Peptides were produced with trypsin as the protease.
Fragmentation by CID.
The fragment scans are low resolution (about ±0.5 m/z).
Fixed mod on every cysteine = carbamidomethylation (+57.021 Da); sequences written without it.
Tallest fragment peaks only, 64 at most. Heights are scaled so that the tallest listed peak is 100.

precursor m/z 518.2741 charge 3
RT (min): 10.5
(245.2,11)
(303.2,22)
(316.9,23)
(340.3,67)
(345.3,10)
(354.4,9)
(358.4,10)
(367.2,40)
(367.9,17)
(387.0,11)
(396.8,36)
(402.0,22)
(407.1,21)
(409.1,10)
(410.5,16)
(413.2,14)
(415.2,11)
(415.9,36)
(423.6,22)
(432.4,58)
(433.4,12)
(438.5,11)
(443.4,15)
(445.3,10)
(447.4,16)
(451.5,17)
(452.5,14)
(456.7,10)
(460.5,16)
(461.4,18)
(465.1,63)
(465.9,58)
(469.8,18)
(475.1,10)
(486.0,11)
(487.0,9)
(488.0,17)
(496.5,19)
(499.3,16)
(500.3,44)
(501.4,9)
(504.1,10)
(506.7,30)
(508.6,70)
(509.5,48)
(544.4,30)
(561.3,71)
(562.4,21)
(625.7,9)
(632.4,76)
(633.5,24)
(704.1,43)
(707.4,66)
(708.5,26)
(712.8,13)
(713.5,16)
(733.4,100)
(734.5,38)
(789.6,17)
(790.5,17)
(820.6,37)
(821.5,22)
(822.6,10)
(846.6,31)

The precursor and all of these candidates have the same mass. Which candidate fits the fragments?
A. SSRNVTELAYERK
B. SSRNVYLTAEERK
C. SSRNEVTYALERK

Selected: B, SSRNVYLTAEERK.

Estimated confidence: firm
Annotation:
303.2,y2
432.4,y3
561.3,y4
632.4,y5
316.9,y5^2
367.2,y6^2
846.6,y7
445.3,b4
544.4,b5
707.4,b6
354.4,b6^2
820.6,b7
461.4,b8^2
704.1,b12^2
733.4,y6 or y12^2
433.4,y3 iso1
562.4,y4 iso1
633.5,y5 iso1
708.5,b6 iso1
821.5,b7 iso1